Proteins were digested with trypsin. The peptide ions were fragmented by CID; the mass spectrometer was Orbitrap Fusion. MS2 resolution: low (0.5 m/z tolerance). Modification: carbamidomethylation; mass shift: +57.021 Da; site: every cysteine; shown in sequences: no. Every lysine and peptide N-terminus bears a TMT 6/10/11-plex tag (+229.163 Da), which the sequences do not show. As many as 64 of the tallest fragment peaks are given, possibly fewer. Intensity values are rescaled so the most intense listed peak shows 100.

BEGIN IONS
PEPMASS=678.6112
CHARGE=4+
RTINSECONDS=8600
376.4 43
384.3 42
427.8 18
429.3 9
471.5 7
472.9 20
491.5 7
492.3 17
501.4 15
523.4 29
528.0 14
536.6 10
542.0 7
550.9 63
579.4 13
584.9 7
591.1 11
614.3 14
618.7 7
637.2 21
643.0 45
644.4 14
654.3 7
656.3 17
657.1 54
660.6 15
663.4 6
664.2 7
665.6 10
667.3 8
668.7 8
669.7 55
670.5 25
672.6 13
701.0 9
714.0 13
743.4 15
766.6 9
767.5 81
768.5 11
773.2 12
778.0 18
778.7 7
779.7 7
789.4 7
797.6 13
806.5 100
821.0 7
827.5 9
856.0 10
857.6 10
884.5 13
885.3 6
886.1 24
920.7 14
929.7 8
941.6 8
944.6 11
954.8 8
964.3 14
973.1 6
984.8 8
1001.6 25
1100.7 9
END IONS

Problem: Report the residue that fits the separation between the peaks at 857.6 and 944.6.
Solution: Taking the difference yields 87.0, in agreement with serine (S), residue mass 87.0.

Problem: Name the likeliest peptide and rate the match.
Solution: VEGEVNSGVGQDGSLLSSPFFK
Probability: 99%
Also possible: n/a

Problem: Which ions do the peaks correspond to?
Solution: y1+ 376.4, y2+ 523.4, y3+ 670.5, y4+ 767.5, y4++ 384.3, y5++ 427.8, y6+ 941.6, y6++ 471.5, y7++ 528.0, y11++ 714.0, y12++ 778.0, y13++ 806.5, y14++ 856.0, y15++ 884.5, b4+ 644.4, b5+ 743.4, b6+ 857.6, b7+ 944.6, b8+ 1001.6, b9+ 1100.7, b9++ 550.9, b12++ 701.0, b14++ 773.2, b16++ 886.1, b17++ 929.7, b18++ 973.1, b17-H2O++ 920.7, y4+ M+1 768.5